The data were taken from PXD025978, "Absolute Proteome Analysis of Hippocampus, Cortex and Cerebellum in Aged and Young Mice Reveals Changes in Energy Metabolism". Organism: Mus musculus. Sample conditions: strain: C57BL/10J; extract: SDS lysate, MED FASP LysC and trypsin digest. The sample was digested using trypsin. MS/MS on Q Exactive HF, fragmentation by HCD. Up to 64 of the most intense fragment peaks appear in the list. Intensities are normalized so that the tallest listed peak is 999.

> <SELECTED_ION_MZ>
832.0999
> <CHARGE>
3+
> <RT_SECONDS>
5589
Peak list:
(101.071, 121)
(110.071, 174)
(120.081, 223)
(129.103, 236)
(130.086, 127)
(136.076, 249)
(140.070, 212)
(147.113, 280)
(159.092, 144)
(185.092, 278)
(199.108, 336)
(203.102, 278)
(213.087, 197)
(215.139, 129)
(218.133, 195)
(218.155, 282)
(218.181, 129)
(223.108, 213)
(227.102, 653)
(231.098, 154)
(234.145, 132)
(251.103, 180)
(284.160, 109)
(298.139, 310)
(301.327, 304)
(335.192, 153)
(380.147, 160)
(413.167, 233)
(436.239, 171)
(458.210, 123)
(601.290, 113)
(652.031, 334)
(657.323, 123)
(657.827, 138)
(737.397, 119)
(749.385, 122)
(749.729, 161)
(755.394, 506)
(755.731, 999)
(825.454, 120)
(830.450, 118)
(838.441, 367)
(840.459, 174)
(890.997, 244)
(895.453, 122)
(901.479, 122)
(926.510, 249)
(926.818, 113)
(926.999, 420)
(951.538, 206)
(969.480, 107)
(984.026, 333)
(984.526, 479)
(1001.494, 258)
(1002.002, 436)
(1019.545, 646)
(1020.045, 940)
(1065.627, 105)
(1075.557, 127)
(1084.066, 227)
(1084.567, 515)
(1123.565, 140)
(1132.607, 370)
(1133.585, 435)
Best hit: ETPEADATSSRVWILTSTLTTSK (0.90)
Mods: none; Molecular formula: C107H176N28O40; Calculated monoisotopic mass: 2493.2599 Da; Intensity explained: 54%; Bond coverage: 14 of 22; Observed mass: 2493.278 Da
Peak annotations: 147.113 y1, 234.145 y2, 335.192 y3, 436.239 y4, 737.397 y7, 838.441 y8, 951.538 y9, 840.459 y15++, 890.997 y16++, 926.510 y17++, 984.026 y18++, 1019.545 y19++, 1084.066 y20++, 1132.607 y21++, 755.394 y21+++, 231.098 b2, 129.103 y1-H2O, 130.086 y1-NH3, 159.092 y3-H2O++, 1075.557 y20-NH3++, 213.087 b2-H2O, 203.102 a2, 298.139 internal-PEA, 413.167 internal-PEAD, 755.731 y21+++ isotope, 984.526 y18++ isotope, 1020.045 y19++ isotope, 1084.567 y20++ isotope